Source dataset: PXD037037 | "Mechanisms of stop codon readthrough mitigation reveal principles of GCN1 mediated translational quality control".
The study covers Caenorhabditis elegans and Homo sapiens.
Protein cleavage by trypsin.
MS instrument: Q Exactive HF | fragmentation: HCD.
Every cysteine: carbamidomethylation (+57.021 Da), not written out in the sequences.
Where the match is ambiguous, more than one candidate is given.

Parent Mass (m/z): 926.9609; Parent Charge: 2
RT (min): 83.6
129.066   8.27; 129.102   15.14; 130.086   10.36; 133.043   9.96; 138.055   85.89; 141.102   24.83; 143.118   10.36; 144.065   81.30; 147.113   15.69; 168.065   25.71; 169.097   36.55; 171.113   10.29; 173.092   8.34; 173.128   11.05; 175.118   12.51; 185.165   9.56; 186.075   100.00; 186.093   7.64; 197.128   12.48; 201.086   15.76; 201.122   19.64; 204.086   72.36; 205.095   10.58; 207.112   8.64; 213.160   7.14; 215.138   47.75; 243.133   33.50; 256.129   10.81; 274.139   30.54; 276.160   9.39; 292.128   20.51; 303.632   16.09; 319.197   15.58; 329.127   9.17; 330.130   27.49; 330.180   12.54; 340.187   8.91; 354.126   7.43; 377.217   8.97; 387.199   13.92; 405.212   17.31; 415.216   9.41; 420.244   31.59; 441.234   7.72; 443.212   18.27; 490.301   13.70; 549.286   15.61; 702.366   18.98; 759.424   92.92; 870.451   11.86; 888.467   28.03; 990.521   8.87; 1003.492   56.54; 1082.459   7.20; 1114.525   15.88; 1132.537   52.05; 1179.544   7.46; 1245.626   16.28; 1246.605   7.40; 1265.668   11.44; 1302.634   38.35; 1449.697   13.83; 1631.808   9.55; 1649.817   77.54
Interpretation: LSFGLEDEPLETATK plus O-linked sugar of composition HexNAc1 (+203.079 Da), site not determined
Reliability: 90%
Precursor neutral mass: 1851.907 Da
Marked peaks:
129.066   8.27 (?); 129.102   15.14 (y(1)-H2O); 130.086   10.36 (y(1)-NH3); 133.043   9.96 (?); 138.055   85.89 (ox HexNAc fragment); 141.102   24.83 (?); 143.118   10.36 (int. GL-CO); 144.065   81.30 (ox HexNAc fragment); 147.113   15.69 (y(1)); 168.065   25.71 (ox HexNAc-2H2O); 169.097   36.55 (?); 171.113   10.29 (int. GL); 173.092   8.34 (int. TA); 173.128   11.05 (a(2)); 175.118   12.51 (?); 185.165   9.56 (?); 186.075   100.00 (ox HexNAc-H2O); 186.093   7.64 (?); 197.128   12.48 (?); 201.086   15.76 (?); 201.122   19.64 (b(2)); 204.086   72.36 (ox HexNAc); 205.095   10.58 (int. FG); 207.112   8.64 (?); 213.160   7.14 (?); 215.138   47.75 (int. LE-CO); 243.133   33.50 (int. LE); 256.129   10.81 (int. TAT-H2O); 274.139   30.54 (int. TAT); 276.160   9.39 (?); 292.128   20.51 (int. SFG); 303.632   16.09 (?); 319.197   15.58 (y(3)); 329.127   9.17 (?); 330.130   27.49 (?); 330.180   12.54 (b(3)-H2O); 340.187   8.91 (int. EPL); 354.126   7.43 (?); 377.217   8.97 (a(4)); 387.199   13.92 (b(4)-H2O); 405.212   17.31 (b(4)); 415.216   9.41 (int. LETA); 420.244   31.59 (y(4)); 441.234   7.72 (int. PLET); 443.212   18.27 (?); 490.301   13.70 (?); 549.286   15.61 (y(5)); 702.366   18.98 (?); 759.424   92.92 (y(7)); 870.451   11.86 (y(8)-H2O); 888.467   28.03 (y(8)); 990.521   8.87 (?); 1003.492   56.54 (y(9)); 1082.459   7.20 (?); 1114.525   15.88 (y(10)-H2O); 1132.537   52.05 (y(10)); 1179.544   7.46 (?); 1245.626   16.28 (y(11)); 1246.605   7.40 (?); 1265.668   11.44 (?); 1302.634   38.35 (y(12)); 1449.697   13.83 (y(13)); 1631.808   9.55 (?); 1649.817   77.54 (Y0)